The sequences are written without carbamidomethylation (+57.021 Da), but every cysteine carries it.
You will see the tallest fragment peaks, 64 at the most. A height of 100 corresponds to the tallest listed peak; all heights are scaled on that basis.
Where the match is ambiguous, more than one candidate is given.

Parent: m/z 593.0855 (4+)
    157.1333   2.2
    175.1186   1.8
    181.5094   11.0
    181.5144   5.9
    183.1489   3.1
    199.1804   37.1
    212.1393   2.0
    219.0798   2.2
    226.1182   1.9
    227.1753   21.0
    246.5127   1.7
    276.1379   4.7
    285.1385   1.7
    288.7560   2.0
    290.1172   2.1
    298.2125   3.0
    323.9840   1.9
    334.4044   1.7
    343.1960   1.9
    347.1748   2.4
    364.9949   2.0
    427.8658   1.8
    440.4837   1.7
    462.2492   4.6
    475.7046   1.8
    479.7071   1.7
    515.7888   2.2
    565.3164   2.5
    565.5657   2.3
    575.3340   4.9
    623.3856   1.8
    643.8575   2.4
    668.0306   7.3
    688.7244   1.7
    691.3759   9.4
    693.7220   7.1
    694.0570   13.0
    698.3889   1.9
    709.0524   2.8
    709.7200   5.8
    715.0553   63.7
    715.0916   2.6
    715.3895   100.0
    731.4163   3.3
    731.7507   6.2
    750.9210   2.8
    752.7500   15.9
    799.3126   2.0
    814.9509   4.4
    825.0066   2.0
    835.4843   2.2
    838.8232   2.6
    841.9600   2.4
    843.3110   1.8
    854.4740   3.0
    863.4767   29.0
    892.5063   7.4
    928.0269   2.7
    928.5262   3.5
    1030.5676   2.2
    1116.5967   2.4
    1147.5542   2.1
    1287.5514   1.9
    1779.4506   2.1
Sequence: ILAAM[+15.9949]KPGATLGLSHGFLLGVMR [firm, 99%]
Elemental formula: C107H181N29O27S2
Calculated monoisotopic mass: 2368.3123 Da
Precursor error: +0.2 ppm
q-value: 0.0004
Source protein: Acetohydroxy-acid reductoisomerase (CHLRE_10g434750v5, A8IAT4)
Location: 168-190
Species: Chlamydomonas reinhardtii
Precursor neutral mass: 2368.313 Da
Fragment annotation: y(21)+++ 13C 715.3895, y(21)+++ 715.0553, a(2) 199.1804, y(17)++ 863.4767, b(2) 227.1753, y(22)+++ 752.7500, y(20)+++ 691.3759, y(8) 892.5063, y(5) 575.3340, internal M[+15.9949]K 276.1379, y(4) 462.2492, y(16)++ 814.9509, b(3) 298.2125, y(17)-H2O++ 854.4740, y(14)++ 750.9210, internal AM[+15.9949]K 347.1748, y(10) 1116.5967, y(12)++ 643.8575, internal AM[+15.9949] 219.0798, y(7) 835.4843, internal AAM[+15.9949] 290.1172, internal PGA 226.1182, internal GATL 343.1960, y(1) 175.1186, b(21)+++ 688.7244

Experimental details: Species: Chlamydomonas reinhardtii. The sample: strain: CC-4422 (dhc1b-3, mt+); genotype: dhc1b-3 temperature-sensitive dynein-2 heavy chain mutant; material: cilia; treatment: 34 °C for 10 hours, in situ DSSO cross-linking; medium: Tris-acetate-phosphate (TAP); extract: DSSO cross-linked peptides, size exclusion chromatography fraction; fraction: SEC A4. Protease used: trypsin. Acquisition instrument: Orbitrap Eclipse.